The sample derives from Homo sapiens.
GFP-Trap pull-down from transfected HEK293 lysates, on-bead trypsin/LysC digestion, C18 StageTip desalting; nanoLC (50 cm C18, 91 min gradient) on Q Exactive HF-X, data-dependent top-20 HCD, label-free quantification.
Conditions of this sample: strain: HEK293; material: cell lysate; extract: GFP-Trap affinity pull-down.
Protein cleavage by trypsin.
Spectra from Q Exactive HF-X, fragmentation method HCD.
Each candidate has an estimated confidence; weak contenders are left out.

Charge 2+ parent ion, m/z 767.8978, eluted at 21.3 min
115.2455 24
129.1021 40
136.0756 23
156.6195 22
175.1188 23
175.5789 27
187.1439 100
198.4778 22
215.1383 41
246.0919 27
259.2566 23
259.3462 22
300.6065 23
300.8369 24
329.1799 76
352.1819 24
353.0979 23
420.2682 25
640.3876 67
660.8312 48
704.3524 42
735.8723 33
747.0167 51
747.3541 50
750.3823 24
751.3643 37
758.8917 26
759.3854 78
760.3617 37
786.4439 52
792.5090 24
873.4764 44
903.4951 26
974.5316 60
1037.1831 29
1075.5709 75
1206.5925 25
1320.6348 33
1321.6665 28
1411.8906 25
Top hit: TLNMTTSPEEKRK, probability 0.99
Modifications: none
Molecular formula: C63H111N19O23S
Calculated monoisotopic mass: 1533.7821 Da
Mass error: -0.7 ppm
Cleavages seen: 6 of 12
Protein match: GMP synthase [glutamine-hydrolyzing] (GMPS, P49915)
Residues: 326-338
Taxon: Homo sapiens
Assigned peaks: 187.1439 [a2] | 759.3854 [precursor-NH3²⁺] | 329.1799 [b3] | 1075.5709 [y9] | 974.5316 [y8] | 786.4439 [y6] | 660.8312 [y11²⁺] | 873.4764 [y7] | 215.1383 [b2] | 129.1021 [y1-H2O] | 246.0919 [NM internal] | 758.8917 [precursor-H2O²⁺]